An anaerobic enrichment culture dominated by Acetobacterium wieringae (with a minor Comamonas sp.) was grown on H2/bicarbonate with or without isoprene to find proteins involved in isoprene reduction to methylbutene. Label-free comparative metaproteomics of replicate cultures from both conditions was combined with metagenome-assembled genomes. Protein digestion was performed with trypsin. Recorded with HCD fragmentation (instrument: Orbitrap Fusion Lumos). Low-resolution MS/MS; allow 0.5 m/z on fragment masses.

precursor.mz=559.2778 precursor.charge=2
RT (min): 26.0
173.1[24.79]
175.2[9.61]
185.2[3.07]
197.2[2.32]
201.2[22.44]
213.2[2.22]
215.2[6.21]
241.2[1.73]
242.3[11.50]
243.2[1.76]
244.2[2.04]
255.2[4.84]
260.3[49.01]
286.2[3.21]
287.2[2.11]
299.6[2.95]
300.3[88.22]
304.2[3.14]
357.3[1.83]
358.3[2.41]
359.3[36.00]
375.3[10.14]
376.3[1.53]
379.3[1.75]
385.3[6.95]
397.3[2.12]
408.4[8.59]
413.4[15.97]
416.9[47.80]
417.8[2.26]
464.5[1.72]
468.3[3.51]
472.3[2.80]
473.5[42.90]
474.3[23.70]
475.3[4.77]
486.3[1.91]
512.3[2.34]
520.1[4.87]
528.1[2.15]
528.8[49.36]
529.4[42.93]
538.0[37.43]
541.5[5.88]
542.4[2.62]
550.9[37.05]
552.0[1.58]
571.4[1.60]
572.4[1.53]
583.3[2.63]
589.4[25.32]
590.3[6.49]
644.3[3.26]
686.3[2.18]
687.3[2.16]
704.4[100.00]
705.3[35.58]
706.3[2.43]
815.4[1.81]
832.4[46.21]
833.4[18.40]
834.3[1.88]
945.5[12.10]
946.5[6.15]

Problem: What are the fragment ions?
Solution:
175.2	y(1) +R
304.2	y(2) +E
375.3	y(3) +A
474.3	y(4) +V
589.4	y(5) +D
704.4	y(6) +D
832.4	y(7) +K
416.9	y(7)^2
945.5	y(8) +L
473.5	y(8)^2
173.1	b(1) +(carb)-E
529.4	b(4) +LKD
644.3	b(5) +D
571.4	y(5)-18
686.3	y(6)-18
397.3	b(3)-17
512.3	b(4)-17
376.3	y(3)+i
475.3	y(4)+i
590.3	y(5)+i
705.3	y(6)+i
833.4	y(7)+i
946.5	y(8)+i

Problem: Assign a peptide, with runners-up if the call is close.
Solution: (carb)-ELKDDVAER
Probability correct: 90%
Also possible: none in contention

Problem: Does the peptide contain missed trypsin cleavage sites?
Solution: It contains 1, located after K3.